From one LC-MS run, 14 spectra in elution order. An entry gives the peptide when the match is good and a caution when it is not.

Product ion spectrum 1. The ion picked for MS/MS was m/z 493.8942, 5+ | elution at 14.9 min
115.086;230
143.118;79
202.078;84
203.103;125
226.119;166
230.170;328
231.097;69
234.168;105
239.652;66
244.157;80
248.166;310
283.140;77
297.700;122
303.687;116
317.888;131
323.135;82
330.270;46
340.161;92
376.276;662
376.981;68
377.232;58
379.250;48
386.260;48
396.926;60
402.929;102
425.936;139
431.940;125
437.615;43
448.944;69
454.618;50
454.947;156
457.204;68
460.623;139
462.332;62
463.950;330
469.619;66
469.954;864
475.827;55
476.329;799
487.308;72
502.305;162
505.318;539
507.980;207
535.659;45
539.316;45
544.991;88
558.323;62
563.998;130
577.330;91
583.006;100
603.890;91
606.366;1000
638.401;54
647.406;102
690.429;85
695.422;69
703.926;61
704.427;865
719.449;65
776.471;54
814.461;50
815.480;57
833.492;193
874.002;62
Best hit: [+229.1629]-KHVK[+229.1629]PSASNPQGGITEK[+229.1629]
Chance of being right: 0.90
Also possible: K[+229.1629]HVK[+229.1629]PSASNPQGGITEK[+229.1629] (0.05)
The doubt is over which residue is modified.
Modifications: a TMT 6/10/11-plex tag on the N-terminus, a TMT 6/10/11-plex tag on K4 and a TMT 6/10/11-plex tag on K17
Calculated monoisotopic mass: 2464.4370 Da
Backbone bonds with an ion: 14 of 16
Protein: Large ribosomal subunit protein uL24 (rplX, A0A411DNG5)
Explained peaks under the best match: 203.103 int TE-CO, 226.119 int PQ, 230.170 tag ion, 231.097 int TE, 239.652 b2-NH3 2+, 244.157 y2-H2O 2+, 248.166 b2 2+, 283.140 int PQG, 297.700 b3 2+, 303.687 y3 2+, 317.888 b4 3+, 330.270 a1, 340.161 int NPQ, 376.276 y1, 379.250 b6 3+, 402.929 b7 3+, 431.940 b8 3+, 457.204 int PSASN, 469.954 b9 3+, 476.329 b4 2+, 487.308 y2-H2O, 502.305 b10 3+, 505.318 y2, 544.991 b11 3+, 563.998 b12 3+, 583.006 b13 3+, 603.890 b7 2+, 606.366 y3, 638.401 b8-H2O 2+, 647.406 b8 2+, 695.422 b9-H2O 2+, 704.427 b9 2+, 719.449 y4, 776.471 y5, 815.480 y6-H2O, 833.492 y6, 874.002 b13 2+

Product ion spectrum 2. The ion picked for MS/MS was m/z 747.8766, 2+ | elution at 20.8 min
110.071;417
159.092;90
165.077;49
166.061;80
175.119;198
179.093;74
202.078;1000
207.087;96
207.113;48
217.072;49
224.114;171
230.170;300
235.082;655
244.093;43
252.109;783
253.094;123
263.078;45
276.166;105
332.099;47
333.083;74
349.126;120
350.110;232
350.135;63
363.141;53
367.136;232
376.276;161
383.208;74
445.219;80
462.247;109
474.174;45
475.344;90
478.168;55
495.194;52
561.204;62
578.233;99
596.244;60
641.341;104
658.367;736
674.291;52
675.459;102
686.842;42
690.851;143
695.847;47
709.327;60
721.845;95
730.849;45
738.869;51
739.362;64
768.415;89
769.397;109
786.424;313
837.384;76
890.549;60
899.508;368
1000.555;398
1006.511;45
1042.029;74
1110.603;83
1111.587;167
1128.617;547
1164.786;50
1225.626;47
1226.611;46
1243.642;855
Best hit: NHDQTLQPVWTR
Chance of being right: 0.99
Also possible: none
Modifications: none
Calculated monoisotopic mass: 1493.7375 Da
Backbone bonds with an ion: 10 of 11
Explained peaks: 110.071 imm H, 159.092 imm W, 175.119 y1, 224.114 a2, 235.082 b2-NH3, 244.093 int DQ, 252.109 b2, 253.094 int HD, 276.166 y2, 349.126 b3-H2O, 350.110 b3-NH3, 367.136 b3, 383.208 int PVW, 445.219 y3-NH3, 462.247 y3, 478.168 b4-NH3, 495.194 b4, 578.233 b5-H2O, 596.244 b5, 641.341 y5-NH3, 658.367 y5, 690.851 y11 2+, 709.327 b6, 738.869 prec-H2O 2+, 739.362 prec-NH3 2+, 768.415 y6-H2O, 769.397 y6-NH3, 786.424 y6, 837.384 b7, 899.508 y7, 1000.555 y8, 1110.603 y9-H2O, 1111.587 y9-NH3, 1128.617 y9, 1225.626 y10-H2O, 1226.611 y10-NH3, 1243.642 y10

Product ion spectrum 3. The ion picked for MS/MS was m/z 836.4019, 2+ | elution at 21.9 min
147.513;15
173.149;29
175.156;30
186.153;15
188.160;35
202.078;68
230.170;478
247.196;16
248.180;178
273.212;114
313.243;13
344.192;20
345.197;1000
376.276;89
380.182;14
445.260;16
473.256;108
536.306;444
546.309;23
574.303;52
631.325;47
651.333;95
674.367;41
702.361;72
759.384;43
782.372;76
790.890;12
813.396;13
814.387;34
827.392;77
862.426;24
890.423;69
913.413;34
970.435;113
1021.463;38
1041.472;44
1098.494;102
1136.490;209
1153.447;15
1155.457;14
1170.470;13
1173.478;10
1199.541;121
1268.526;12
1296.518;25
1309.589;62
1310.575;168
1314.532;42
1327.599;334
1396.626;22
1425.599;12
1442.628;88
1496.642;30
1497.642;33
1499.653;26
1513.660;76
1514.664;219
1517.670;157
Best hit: [+229.1629]-N[+0.9840]QTGAGMMDC[+57.0215]K[+229.1629]
Chance of being right: 0.99
Also possible: none
Modifications: a TMT 6/10/11-plex tag on the N-terminus, deamidation on N1, carbamidomethylation on C10 and a TMT 6/10/11-plex tag on K11
Calculated monoisotopic mass: 1670.7832 Da
Backbone bonds with an ion: 10 of 10
Explained peaks: 230.170 tag ion, 345.197 b1, 376.276 y1, 445.260 a2, 473.256 b2, 536.306 y2, 546.309 a3, 574.303 b3, 631.325 b4, 651.333 y3, 674.367 a5, 702.361 b5, 759.384 b6, 782.372 y4, 827.392 prec-H2O 2+, 862.426 a7, 890.423 b7, 913.413 y5, 970.435 y6, 1021.463 b8, 1041.472 y7, 1098.494 y8, 1136.490 b9, 1199.541 y9, 1268.526 a10, 1296.518 b10, 1309.589 y10-H2O, 1310.575 y10-NH3, 1327.599 y10

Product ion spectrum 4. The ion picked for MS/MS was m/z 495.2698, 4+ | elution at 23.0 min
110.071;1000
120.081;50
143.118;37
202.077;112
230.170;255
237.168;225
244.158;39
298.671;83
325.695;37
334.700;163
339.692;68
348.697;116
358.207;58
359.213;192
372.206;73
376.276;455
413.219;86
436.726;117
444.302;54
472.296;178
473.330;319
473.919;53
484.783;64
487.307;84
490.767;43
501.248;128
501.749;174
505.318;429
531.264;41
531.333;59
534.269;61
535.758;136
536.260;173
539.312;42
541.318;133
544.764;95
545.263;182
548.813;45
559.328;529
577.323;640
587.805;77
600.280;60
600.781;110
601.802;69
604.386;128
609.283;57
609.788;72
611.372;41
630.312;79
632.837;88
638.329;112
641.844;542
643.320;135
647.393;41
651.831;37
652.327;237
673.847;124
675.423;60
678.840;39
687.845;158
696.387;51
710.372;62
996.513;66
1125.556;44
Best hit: no peptide assigned

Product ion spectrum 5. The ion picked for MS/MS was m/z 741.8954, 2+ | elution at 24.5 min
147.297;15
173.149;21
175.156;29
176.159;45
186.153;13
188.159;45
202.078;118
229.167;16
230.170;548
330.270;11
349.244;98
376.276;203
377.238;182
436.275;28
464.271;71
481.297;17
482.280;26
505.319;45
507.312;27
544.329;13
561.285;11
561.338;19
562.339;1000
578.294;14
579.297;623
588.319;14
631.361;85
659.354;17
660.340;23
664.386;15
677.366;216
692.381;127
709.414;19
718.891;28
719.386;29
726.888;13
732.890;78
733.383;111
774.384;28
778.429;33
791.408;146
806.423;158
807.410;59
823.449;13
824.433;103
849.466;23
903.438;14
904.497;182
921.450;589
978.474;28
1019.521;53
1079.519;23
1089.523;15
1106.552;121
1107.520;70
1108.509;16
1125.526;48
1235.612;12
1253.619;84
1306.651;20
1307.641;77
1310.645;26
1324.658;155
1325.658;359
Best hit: [+229.1629]-FSDINN[+0.9840]GEK[+229.1629]
Chance of being right: 0.99
Also possible: none
Modifications: a TMT 6/10/11-plex tag on the N-terminus, deamidation on N6 and a TMT 6/10/11-plex tag on K9
Calculated monoisotopic mass: 1481.7768 Da
Backbone bonds with an ion: 8 of 8
Explained peaks: 230.170 tag ion, 349.244 a1, 376.276 y1, 377.238 b1, 436.275 a2, 464.271 b2, 505.319 y2, 544.329 y3-H2O, 561.285 b3-H2O, 562.339 y3, 579.297 b3, 659.354 y4-H2O, 660.340 y4-NH3, 664.386 a4, 677.366 y4, 692.381 b4, 732.890 prec-H2O 2+, 733.383 prec-NH3 2+, 774.384 y5-NH3, 778.429 a5, 791.408 y5, 806.423 b5, 903.438 b6-H2O, 904.497 y6, 921.450 b6, 978.474 b7, 1019.521 y7, 1079.519 a8, 1106.552 y8, 1107.520 b8

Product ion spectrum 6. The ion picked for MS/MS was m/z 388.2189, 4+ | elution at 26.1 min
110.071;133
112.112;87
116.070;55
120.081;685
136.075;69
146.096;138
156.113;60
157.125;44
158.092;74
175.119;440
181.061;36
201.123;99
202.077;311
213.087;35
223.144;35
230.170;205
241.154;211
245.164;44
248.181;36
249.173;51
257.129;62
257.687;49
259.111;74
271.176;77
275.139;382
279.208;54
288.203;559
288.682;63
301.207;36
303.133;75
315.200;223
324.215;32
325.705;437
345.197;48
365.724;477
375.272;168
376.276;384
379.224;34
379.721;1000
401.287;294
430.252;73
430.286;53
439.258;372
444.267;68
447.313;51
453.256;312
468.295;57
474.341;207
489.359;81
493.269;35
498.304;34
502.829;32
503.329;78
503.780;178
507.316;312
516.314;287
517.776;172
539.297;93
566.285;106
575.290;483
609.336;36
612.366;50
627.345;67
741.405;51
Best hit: [+229.1629]-KRDEFEDLLR
Chance of being right: 0.80
Also possible: K[+229.1629]RDEFEDLLR (0.15)
The doubt is over which residue is modified.
Protein: Diaminopimelate decarboxylase (lysA, A0A411DP86)
Explained peaks under the best match: 120.081 imm F, 158.092 y1-NH3, 175.119 y1, 230.170 tag ion, 249.173 b2-NH3 2+, 257.687 b2 2+, 271.176 y2-NH3, 288.203 y2, 315.200 b3 2+, 379.721 b4 2+, 401.287 y3, 453.256 b5 2+, 498.304 y4-H2O, 516.314 y4, 517.776 b6 2+, 566.285 b7-H2O 2+, 575.290 b7 2+, 612.366 b3-NH3, 627.345 y5-H2O, 741.405 b4-NH3

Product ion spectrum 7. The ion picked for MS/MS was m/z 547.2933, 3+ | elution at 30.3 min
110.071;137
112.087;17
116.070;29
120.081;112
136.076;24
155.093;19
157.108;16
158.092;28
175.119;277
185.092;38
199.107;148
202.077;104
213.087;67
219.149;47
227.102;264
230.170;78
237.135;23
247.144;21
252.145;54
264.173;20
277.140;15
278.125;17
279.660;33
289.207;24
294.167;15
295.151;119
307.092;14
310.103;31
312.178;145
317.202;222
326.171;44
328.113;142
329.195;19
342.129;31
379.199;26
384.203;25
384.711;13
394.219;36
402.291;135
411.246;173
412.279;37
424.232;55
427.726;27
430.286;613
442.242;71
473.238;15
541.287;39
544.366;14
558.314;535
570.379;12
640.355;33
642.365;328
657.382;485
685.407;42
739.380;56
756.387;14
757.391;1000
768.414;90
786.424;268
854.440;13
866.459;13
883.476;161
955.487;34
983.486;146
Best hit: [+229.1629]-SLPDDPEVFVHR
Chance of being right: 0.99
Also possible: none
Modifications: a TMT 6/10/11-plex tag on the N-terminus
Calculated monoisotopic mass: 1638.8569 Da
Backbone bonds with an ion: 10 of 11
Explained peaks: 110.071 imm H, 112.087 imm R-NH3, 120.081 imm F, 157.108 y1-H2O, 158.092 y1-NH3, 175.119 y1, 185.092 int PD-CO, 199.107 int PE-CO, 213.087 int PD, 219.149 int VF-CO, 227.102 int PE, 230.170 tag ion, 237.135 int VH, 247.144 int VF, 279.660 y4 2+, 289.207 a1, 294.167 y2-H2O, 295.151 y2-NH3, 312.178 y2, 317.202 b1, 326.171 int LPD, 328.113 int PDD, 329.195 y5 2+, 342.129 int DPE, 384.203 int FVH, 384.711 y6-H2O 2+, 394.219 y3-NH3, 402.291 a2, 411.246 y3, 412.279 b2-H2O, 430.286 b2, 442.242 y7 2+, 473.238 int PEVF, 541.287 prec-H2O 3+, 558.314 y4, 640.355 y5-NH3, 642.365 b4, 657.382 y5, 739.380 b5-H2O, 757.391 b5, 768.414 y6-H2O, 786.424 y6, 854.440 b6, 866.459 y7-NH3, 883.476 y7, 955.487 a7, 983.486 b7

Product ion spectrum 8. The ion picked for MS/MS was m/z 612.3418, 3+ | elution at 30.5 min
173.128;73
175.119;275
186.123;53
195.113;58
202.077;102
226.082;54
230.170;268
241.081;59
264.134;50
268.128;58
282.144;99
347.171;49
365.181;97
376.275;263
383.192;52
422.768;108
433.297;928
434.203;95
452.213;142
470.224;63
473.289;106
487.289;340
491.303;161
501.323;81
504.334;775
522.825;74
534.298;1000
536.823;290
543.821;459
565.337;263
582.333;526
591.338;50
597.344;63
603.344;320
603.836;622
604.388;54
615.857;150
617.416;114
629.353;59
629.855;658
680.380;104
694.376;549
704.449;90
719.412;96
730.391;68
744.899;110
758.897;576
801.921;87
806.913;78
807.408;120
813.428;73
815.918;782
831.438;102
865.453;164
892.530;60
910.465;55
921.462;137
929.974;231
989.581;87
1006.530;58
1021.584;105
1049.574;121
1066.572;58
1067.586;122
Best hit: [+229.1629]-TAVN[+0.9840]GGTLTADIDK[+229.1629]
Chance of being right: 0.75
Also possible: none
Explained peaks: 230.170 tag ion, 376.275 y1, 473.289 y2-H2O, 491.303 y2, 501.323 b3, 604.388 y3, 719.412 y4, 730.391 b6, 813.428 b7-H2O, 831.438 b7

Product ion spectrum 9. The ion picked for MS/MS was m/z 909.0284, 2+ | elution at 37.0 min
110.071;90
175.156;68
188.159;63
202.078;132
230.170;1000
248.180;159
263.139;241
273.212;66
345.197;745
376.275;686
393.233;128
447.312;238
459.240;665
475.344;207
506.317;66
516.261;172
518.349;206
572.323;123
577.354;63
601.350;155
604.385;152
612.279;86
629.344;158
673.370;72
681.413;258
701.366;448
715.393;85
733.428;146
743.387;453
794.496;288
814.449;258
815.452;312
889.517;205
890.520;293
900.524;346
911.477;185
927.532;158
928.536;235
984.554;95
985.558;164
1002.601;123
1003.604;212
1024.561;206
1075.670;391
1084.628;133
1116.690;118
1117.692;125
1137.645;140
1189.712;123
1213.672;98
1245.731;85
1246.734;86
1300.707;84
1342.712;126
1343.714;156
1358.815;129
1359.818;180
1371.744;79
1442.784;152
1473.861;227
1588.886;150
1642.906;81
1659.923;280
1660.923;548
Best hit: [+229.1629]-GGDIEILGVEEVK[+229.1629] via the M+1 peak
Chance of being right: 0.99
Also possible: none
Modifications: a TMT 6/10/11-plex tag on the N-terminus and a TMT 6/10/11-plex tag on K13
Calculated monoisotopic mass: 1815.0395 Da
Backbone bonds with an ion: 10 of 12
Explained peaks: 230.170 tag ion, 376.275 y1, 459.240 b3, 475.344 y2, 572.323 b4, 604.385 y3, 673.370 a5, 701.366 b5, 733.428 y4, 814.449 b6, 815.452 b6 iso1, 889.517 y6, 890.520 y6 iso1, 927.532 b7, 928.536 b7 iso1, 984.554 b8, 985.558 b8 iso1, 1002.601 y7, 1003.604 y7 iso1

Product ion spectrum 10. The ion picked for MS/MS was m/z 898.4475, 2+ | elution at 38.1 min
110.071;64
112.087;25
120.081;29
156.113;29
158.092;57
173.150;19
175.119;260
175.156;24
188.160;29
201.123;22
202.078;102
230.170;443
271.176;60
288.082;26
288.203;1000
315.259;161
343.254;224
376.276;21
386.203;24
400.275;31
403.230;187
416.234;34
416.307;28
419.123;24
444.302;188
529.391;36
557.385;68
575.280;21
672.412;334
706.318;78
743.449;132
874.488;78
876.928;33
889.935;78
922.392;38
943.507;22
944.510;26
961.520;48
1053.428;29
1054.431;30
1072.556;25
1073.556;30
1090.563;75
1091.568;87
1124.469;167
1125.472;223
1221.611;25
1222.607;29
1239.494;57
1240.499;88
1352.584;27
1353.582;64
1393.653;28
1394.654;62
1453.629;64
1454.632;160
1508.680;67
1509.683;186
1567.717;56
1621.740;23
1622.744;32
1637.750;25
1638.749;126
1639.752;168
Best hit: [+229.1629]-LTIDAMSEMGDDLR
Chance of being right: 0.90
Also possible: none
Modifications: a TMT 6/10/11-plex tag on the N-terminus
Calculated monoisotopic mass: 1794.8695 Da
Backbone bonds with an ion: 12 of 13
Explained peaks: 112.087 imm R-NH3, 158.092 y1-NH3, 175.119 y1, 230.170 tag ion, 271.176 y2-NH3, 288.082 int GDD, 288.203 y2, 315.259 a1, 343.254 b1, 386.203 y3-NH3, 403.230 y3, 416.307 a2, 419.123 int MGDD, 444.302 b2, 529.391 a3, 557.385 b3, 575.280 y5, 672.412 b4, 706.318 y6, 743.449 b5, 874.488 b6, 889.935 prec-NH3 2+, 922.392 y8, 943.507 b7-H2O, 944.510 b7-H2O iso1, 961.520 b7, 1053.428 y9, 1054.431 y9 iso1, 1072.556 b8-H2O, 1073.556 b8-H2O iso1, 1090.563 b8, 1091.568 b8 iso1, 1124.469 y10, 1125.472 y10 iso1, 1221.611 b9, 1222.607 b9 iso1, 1239.494 y11, 1352.584 y12, 1393.653 b11, 1453.629 y13, 1508.680 b12

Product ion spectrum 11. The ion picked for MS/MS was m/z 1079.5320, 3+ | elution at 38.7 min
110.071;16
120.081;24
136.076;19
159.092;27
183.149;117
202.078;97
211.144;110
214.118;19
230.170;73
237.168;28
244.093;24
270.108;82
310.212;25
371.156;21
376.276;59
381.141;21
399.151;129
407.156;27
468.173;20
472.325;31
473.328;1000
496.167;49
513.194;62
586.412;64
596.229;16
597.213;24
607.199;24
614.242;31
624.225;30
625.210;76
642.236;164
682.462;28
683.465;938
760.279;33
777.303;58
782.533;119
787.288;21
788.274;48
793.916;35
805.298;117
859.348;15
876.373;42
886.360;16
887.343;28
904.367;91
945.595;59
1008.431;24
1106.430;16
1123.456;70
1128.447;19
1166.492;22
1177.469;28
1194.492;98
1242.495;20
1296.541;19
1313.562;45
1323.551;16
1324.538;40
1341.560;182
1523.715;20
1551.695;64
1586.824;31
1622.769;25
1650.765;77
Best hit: VNWNDQNHDAFPLVPGDDQEYVPLPK[+229.1629]
Chance of being right: 0.99
Also possible: none
Modifications: a TMT 6/10/11-plex tag on K26
Calculated monoisotopic mass: 3235.5777 Da
Backbone bonds with an ion: 13 of 25
Protein: Pirin family protein (EG352_20040, A0AAD1DWT9)
Explained peaks: 110.071 imm H, 120.081 imm F, 136.076 imm Y, 159.092 imm W, 183.149 int PL-CO, 211.144 int PL, 214.118 b2, 230.170 tag ion, 237.168 y2 2+, 244.093 int DQ, 270.108 int PGD, 310.212 int PLV, 376.276 y1, 473.328 y2, 513.194 int PGDDQ, 586.412 y3, 642.236 int PGDDQE, 683.465 y4, 782.533 y5, 793.916 y12 2+, 945.595 y6, 1008.431 b8, 1106.430 b9-NH3, 1123.456 b9, 1166.492 a10, 1177.469 b10-NH3, 1194.492 b10, 1313.562 a11, 1323.551 b11-H2O, 1324.538 b11-NH3, 1341.560 b11, 1551.695 b13, 1586.824 y12, 1622.769 a14, 1650.765 b14

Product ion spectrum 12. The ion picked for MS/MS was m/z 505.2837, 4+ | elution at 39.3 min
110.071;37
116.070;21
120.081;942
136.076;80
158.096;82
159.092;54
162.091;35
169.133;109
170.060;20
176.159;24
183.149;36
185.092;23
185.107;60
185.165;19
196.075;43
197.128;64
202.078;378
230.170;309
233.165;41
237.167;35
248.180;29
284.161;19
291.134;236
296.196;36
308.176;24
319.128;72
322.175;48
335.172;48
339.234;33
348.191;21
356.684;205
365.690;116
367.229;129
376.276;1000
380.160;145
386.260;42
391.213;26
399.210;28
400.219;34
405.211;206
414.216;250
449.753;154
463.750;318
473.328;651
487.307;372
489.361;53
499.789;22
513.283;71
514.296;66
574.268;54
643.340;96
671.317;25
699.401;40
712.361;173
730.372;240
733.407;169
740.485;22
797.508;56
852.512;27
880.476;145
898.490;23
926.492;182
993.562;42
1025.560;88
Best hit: no reliable match

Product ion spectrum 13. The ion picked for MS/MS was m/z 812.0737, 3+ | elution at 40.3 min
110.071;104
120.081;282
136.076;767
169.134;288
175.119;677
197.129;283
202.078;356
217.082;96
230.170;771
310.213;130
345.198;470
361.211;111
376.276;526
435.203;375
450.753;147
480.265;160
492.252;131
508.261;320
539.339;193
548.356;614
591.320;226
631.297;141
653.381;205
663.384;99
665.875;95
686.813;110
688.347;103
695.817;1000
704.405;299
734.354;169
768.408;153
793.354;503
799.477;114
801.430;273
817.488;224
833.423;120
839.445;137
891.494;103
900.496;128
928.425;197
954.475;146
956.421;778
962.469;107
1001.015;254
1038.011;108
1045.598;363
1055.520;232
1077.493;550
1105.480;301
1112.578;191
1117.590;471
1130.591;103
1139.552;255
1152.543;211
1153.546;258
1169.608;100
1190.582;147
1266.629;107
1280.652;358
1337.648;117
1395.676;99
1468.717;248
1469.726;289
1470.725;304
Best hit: [+229.1629]-DDEFGYPVLITDADNYK[+229.1629] via the M+1 peak
Chance of being right: 0.90
Also possible: none
Modifications: a TMT 6/10/11-plex tag on the N-terminus and a TMT 6/10/11-plex tag on K17
Calculated monoisotopic mass: 2432.2153 Da
Backbone bonds with an ion: 11 of 16
Explained peaks: 120.081 imm F, 136.076 imm Y, 230.170 tag ion, 310.213 int PVL, 345.198 b1, 376.276 y1, 539.339 y2, 653.381 y3, 768.408 y4, 793.354 b5, 839.445 y5, 928.425 a6, 954.475 y6, 956.421 b6, 1055.520 y7, 1152.543 b8, 1153.546 b8 iso1

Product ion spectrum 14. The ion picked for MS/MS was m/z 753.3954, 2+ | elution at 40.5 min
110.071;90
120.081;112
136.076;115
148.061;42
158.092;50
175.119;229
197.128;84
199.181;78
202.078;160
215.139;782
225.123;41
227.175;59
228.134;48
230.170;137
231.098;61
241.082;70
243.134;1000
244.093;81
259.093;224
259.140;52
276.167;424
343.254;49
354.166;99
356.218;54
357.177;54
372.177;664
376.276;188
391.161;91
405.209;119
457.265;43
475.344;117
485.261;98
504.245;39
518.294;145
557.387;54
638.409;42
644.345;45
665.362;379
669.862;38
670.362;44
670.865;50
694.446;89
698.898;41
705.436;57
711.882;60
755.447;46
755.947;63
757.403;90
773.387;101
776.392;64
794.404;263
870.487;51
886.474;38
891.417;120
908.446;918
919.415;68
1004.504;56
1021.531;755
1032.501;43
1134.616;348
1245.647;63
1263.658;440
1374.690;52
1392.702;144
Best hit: IEELLNEFLETR
Chance of being right: 0.99
Also possible: none
Modifications: none
Calculated monoisotopic mass: 1504.7773 Da
Backbone bonds with an ion: 11 of 11
Protein: Ribosome maturation factor RimP (rimP, A0AAD1DVY0)
Explained peaks: 120.081 imm F, 158.092 y1-NH3, 175.119 y1, 199.181 int LL-CO, 215.139 a2, 225.123 b2-H2O, 227.175 int LL, 228.134 int LN, 231.098 int ET, 241.082 int EE-H2O, 243.134 b2, 244.093 int NE, 259.093 int EE, 259.140 y2-NH3, 276.167 y2, 354.166 b3-H2O, 356.218 int ELL, 357.177 int LNE, 372.177 b3, 391.161 int NEF, 405.209 y3, 457.265 a4, 485.261 b4, 504.245 int LNEF, 518.294 y4, 665.362 y5, 776.392 y6-H2O, 794.404 y6, 891.417 y7-NH3, 908.446 y7, 1004.504 y8-NH3, 1021.531 y8, 1134.616 y9, 1245.647 y10-H2O, 1263.658 y10, 1374.690 y11-H2O, 1392.702 y11

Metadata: Organism(s): Chryseobacterium sp. P567. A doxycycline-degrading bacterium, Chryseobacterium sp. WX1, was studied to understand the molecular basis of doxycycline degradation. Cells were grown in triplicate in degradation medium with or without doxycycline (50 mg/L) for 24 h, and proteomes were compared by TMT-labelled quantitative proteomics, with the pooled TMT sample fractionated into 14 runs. Sample details: strain: WX1; material: cells; time: 24 h; medium: doxycycline degradation medium. Enzyme used for proteolysis: trypsin. The fragmentation method was HCD, and the measurements were made on Orbitrap Exploris 480.